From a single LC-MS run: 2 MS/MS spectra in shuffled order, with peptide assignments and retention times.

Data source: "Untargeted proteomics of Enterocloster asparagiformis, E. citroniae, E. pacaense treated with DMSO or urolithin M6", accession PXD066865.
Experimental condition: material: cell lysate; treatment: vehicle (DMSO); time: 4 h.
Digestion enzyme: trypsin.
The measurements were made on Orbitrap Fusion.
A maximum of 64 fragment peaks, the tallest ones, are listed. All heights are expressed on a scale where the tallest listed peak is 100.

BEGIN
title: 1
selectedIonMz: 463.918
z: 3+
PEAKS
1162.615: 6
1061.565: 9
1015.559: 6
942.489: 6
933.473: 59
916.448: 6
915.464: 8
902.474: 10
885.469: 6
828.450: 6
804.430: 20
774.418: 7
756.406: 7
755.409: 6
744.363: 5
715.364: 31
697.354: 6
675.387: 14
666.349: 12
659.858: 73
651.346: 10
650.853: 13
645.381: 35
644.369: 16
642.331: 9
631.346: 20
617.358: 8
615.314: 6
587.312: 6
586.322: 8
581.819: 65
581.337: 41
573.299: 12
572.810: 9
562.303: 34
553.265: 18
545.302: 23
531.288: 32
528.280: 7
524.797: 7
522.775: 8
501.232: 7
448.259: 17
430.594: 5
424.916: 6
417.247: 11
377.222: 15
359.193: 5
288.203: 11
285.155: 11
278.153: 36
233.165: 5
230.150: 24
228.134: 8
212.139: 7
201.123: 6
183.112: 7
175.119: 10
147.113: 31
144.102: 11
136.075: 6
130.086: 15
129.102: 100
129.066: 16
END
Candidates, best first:
* AGVTKEEINAVMK | 0.99
Fragment assignments:
129.102	y1-H2O
659.858	y12++
933.473	y8
278.153	y2
562.303	y5
531.288	y9++
715.364	b7
147.113	y1
230.150	internal TK
631.346	y11++
804.430	y7
448.259	y4
129.066	b2
130.086	y1-NH3
377.222	y3
675.387	y6
650.853	y12-H2O++
573.299	y10-NH3++
285.155	internal NAV
651.346	y12-NH3++
1061.565	y9
572.810	y10-H2O++
915.464	y8-H2O
228.134	b3
586.322	b6
522.775	y9-NH3++
212.139	internal TK-H2O
183.112	internal VT-H2O
916.448	y8-NH3
697.354	b7-H2O
942.489	b9
1162.615	y10
828.450	b8
201.123	internal VT
359.193	internal TKE
tR = 68.0 min

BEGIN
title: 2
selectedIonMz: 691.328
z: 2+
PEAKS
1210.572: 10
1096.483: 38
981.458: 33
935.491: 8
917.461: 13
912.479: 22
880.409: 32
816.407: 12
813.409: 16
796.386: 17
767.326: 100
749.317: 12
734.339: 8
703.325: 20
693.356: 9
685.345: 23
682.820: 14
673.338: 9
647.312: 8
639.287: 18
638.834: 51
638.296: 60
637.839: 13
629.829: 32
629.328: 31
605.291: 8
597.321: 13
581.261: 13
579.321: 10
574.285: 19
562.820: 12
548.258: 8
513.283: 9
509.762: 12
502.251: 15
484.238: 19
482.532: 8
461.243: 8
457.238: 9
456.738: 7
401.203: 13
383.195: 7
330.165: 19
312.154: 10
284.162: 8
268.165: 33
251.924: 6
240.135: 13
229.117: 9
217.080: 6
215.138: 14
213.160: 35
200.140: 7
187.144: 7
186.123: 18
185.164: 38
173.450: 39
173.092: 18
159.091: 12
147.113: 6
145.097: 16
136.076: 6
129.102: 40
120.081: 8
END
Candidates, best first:
* ATLDTIEGGEM(+15.99)TK | 0.99
Fragment assignments:
767.326	y7
129.102	y1-H2O
1096.483	y10
981.458	y9
268.165	b3-H2O
880.409	y8
703.325	y7-CH4SO
330.165	internal TLD
484.238	b5-H2O
574.285	y6-CH4SO
173.092	b2
145.097	a2
502.251	b5
682.820	parent-NH3++
597.321	b6-H2O
917.461	y9-CH4SO
401.203	b4
581.261	y5
816.407	y8-CH4SO
749.317	y7-H2O
312.154	internal TLD-H2O
605.291	y11++
383.195	b4-H2O
147.113	y1
tR = 61.8 min